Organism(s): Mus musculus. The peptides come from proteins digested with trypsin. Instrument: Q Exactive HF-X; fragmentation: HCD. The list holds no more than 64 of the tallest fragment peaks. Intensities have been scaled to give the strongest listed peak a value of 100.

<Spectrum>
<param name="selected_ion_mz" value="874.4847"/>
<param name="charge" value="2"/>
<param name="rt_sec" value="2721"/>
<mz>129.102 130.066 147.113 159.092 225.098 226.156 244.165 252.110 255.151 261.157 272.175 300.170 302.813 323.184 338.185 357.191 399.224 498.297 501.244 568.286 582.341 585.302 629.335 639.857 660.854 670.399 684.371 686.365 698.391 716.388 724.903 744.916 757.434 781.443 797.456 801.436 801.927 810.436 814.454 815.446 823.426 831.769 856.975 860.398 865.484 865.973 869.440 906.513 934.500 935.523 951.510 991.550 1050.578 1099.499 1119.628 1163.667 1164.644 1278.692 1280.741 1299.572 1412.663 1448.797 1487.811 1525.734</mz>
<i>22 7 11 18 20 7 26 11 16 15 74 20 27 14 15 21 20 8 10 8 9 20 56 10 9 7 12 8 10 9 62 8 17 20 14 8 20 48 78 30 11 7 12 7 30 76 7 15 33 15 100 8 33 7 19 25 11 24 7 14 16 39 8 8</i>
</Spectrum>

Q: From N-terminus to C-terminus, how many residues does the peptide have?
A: Number of residues: 15.

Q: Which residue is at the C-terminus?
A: Lysine [K].

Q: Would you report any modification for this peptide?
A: Modifications to report: none.

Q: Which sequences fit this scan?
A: WIGLDLVHGKPRDNK
Conf.: 0.99
Also possible: none in contention

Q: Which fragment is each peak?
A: {"y1-H2O": 129.102, "y1": 147.113, "immonium W": 159.092, "internal-KP": 226.156, "y2": 261.157, "a2": 272.175, "b2": 300.170, "internal-HGK": 323.184, "b3": 357.191, "y7-NH3++": 399.224, "y10++": 582.341, "b5": 585.302, "y5": 629.335, "y11++": 639.857, "b6": 698.391, "y13-NH3++": 716.388, "y13++": 724.903, "y6": 757.434, "y14++": 781.443, "b7": 797.456, "b14++": 801.436, "y7": 814.454, "prec-H2O++": 865.484, "prec-NH3++": 865.973, "b8": 934.500, "y8": 951.510, "b9": 991.550, "y9": 1050.578, "b10": 1119.628, "y10": 1163.667, "y11": 1278.692, "y13": 1448.797, "b13": 1487.811}

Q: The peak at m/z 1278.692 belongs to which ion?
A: The ion y11 accounts for m/z 1278.692: the last 11 residues (DLVHGKPRDNK), charge 1+.

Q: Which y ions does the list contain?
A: y1, y2, y5, y6, y7, y8, y9, y10, y11, y13 and y14.

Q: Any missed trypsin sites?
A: The missed-cleavage count is 1, with no cut after R12.